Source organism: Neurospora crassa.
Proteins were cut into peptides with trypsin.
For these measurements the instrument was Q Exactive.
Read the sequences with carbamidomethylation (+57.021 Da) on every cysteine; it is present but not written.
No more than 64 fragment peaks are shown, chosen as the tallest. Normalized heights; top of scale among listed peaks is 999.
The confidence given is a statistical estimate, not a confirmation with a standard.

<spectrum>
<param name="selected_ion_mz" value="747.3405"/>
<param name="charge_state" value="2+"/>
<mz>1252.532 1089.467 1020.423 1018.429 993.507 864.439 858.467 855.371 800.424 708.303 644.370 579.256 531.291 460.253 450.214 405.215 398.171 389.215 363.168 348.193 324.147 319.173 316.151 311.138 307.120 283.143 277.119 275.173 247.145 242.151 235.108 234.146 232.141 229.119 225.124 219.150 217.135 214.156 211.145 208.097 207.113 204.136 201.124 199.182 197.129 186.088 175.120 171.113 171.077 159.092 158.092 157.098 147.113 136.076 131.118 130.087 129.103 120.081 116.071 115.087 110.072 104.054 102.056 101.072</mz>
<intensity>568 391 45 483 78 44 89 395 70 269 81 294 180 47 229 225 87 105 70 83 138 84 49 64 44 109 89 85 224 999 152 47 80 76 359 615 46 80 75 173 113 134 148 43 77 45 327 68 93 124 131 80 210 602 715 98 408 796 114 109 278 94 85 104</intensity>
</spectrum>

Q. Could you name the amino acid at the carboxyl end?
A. R, arginine.

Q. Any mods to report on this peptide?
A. Negative.

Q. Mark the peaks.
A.
y1 +R: 175.120
y2 +G: 232.141
y3 +S: 319.173
y4 +M: 450.214
y5 +E: 579.256
y6 +E: 708.303
y7 +F: 855.371
y8 +Y: 1018.429
y9 +A: 1089.467
y10 +Y: 1252.532
b2 +LQ: 242.151
b3 +Y: 405.215
y1-NH3: 158.092
b2-NH3: 225.124
a2: 214.156
internal-YA-CO: 207.113
internal-YA: 235.108
internal-FE: 277.119
internal-YF-CO: 283.143
internal-YF: 311.138
internal-QYA: 363.168
internal-YAY: 398.171
Q immonium: 101.072
E immonium: 102.056
M immonium: 104.054
F immonium: 120.081
Y immonium: 136.076

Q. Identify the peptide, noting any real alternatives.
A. LQYAYFEEMSGR
Estimated confidence: confident

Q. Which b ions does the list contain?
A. b2 and b3.

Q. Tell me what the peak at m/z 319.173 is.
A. Peak m/z 319.173 -> y3: the last 3 residues (SGR), charge 1+.